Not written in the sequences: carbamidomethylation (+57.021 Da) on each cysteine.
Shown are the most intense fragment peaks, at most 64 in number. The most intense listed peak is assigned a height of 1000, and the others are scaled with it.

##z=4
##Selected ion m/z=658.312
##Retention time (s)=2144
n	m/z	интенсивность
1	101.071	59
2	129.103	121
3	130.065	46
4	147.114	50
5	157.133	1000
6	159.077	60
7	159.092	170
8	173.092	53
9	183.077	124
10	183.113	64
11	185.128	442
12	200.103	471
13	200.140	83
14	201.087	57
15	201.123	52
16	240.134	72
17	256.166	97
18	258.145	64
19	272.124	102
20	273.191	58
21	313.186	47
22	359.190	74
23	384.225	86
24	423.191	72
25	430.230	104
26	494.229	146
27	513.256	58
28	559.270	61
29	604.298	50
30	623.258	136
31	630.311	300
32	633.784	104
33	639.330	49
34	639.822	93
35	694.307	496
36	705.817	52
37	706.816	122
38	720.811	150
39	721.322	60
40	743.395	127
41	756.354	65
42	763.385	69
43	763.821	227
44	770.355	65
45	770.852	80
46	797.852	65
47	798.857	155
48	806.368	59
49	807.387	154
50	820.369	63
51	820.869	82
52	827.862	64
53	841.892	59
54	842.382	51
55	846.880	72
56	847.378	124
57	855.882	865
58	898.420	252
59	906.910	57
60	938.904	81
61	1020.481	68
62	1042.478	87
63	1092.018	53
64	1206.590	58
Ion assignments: 157.133 a2; 694.307 y6; 185.128 b2; 630.311 y12-H2O 2+; 807.387 y7; 494.229 y4; 743.395 y7-CH4SO; 129.103 y1-H2O; 430.230 y4-CH4SO; 272.124 internal-AEA; 256.166 b3; 384.225 b4; 938.904 y18 2+; 359.190 y3-CH4SO; 423.191 y3; 258.145 y2-H2O; 559.270 y5-CH4SO; 101.071 immonium Q; 147.114 y1; 639.330 y12 2+; 313.186 internal-IAQ
Peptide call: AIAQVGTISANSDSSVGNIIAEAM[+15.9949]EK + a calcium ion in place of two protons (+37.947 Da) (site open)
Match probability: 0.40
Runners-up: anything else, 0.60

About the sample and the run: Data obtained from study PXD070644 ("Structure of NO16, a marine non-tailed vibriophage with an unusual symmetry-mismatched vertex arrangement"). The study covers Vibrio anguillarum and Elsinorevirus NO16. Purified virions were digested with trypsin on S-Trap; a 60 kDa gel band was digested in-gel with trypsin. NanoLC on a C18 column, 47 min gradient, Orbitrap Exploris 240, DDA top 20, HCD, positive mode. The sample: material: SDS-PAGE gel band (60 kDa) of purified phage preparation; extract: in-gel trypsin digestion. The proteins underwent trypsin digestion. The mass spectrometer used was Orbitrap Exploris 240, with HCD as the fragmentation method.